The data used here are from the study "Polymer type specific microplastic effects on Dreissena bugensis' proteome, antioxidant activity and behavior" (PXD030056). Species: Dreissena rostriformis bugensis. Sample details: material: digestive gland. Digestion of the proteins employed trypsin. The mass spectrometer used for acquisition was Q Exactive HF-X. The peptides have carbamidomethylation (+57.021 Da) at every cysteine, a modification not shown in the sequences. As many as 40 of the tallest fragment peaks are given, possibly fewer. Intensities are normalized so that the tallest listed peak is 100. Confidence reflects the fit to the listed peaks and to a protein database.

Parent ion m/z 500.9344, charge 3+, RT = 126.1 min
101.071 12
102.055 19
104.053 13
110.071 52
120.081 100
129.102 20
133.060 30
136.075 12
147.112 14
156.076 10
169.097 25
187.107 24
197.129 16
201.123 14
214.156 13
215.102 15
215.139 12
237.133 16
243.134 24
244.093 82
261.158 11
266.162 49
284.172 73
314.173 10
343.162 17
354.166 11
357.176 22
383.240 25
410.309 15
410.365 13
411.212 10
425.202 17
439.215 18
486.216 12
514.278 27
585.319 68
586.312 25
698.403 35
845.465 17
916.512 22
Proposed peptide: VDQLEAFIAMVHK, near certain, 99%
Modified residues: none; Formula: C68H109N17O19S; Monoisotopic mass: 1499.7806 Da; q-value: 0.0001; From protein: Biogenesis of lysosome-related organelles complex 1 subunit 4 (DPMN_173331, A0A9D4E3W8); Neutral mass: 1499.781 Da
Peak assignments:
- 120.081: imm. F
- 244.093: int(DQ)
- 284.172: y2
- 585.319: y5
- 110.071: imm. H
- 266.162: y2-H2O
- 698.403: y6
- 514.278: y4
- 383.240: y3
- 243.134: int(LE)
- 187.107: a2
- 916.512: y8
- 357.176: int(DQL)
- 129.102: y1-H2O
- 102.055: imm. E
- 439.215: b4-NH3
- 845.465: y7
- 343.162: b3
- 237.133: int(VH)
- 215.102: b2
- 147.112: y1
- 104.053: imm. M
- 101.071: imm. Q
- 486.216: int(DQLE)
- 215.139: int(LE-CO)
- 261.158: int(FI)
- 314.173: int(LEA)